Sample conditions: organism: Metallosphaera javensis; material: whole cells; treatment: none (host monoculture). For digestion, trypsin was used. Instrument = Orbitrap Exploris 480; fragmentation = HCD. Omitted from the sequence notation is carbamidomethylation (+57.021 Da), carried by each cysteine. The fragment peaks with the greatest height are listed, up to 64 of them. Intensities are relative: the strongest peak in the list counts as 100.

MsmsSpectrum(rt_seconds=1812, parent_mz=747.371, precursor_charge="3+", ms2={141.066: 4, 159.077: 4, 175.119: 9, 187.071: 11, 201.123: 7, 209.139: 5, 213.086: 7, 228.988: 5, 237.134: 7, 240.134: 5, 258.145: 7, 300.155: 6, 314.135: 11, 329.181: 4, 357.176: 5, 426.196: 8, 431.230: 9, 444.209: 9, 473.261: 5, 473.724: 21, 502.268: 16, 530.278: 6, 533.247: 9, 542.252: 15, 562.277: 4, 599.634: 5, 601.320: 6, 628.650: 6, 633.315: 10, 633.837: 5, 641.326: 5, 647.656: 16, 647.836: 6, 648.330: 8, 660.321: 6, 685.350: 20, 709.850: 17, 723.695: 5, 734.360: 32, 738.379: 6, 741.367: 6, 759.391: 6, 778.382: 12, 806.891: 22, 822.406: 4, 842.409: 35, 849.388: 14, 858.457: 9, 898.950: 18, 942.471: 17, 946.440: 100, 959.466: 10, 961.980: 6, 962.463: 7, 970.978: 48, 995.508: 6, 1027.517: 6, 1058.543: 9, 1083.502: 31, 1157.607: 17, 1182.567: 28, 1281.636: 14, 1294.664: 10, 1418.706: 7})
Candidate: ADIGSLAGHHVVHPDTMAAANR (prob. 99%)
PTMs: none
Formula: C94H150N32O30S
Calculated monoisotopic mass: 2239.0916 Da
Intensity explained: 88%
Cleavages seen: 18 of 21
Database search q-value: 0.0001
Matched peaks:
a2	159.08
y1	175.12
b2	187.07
internal SL	201.12
internal HV-CO	209.14
internal PD	213.09
internal HV	237.13
internal IGS-H2O	240.13
internal IGS	258.15
b3	300.16
internal PDT	314.14
a4	329.18
b4	357.18
b5-H2O	426.20
b5	444.21
internal HHVV	473.26
y9++	473.72
y5	502.27
y10-H2O++	533.25
y10++	542.25
y6	633.32
y12++	641.33
y19+++	647.66
b13++	647.84
b8	685.35
y13++	709.85
y21+++	723.70
y7	734.36
p-H2O+++	741.37
y14++	778.38
y15++	806.89
b9	822.41
y16++	842.41
y8	849.39
y17++	898.95
y18++	942.47
y9	946.44
b10	959.47
y19-H2O++	961.98
y19-NH3++	962.46
y19++	970.98
y20++	1027.52
b11	1058.54
y10	1083.50
b12	1157.61
y11	1182.57
y12	1281.64
b13	1294.66
y13	1418.71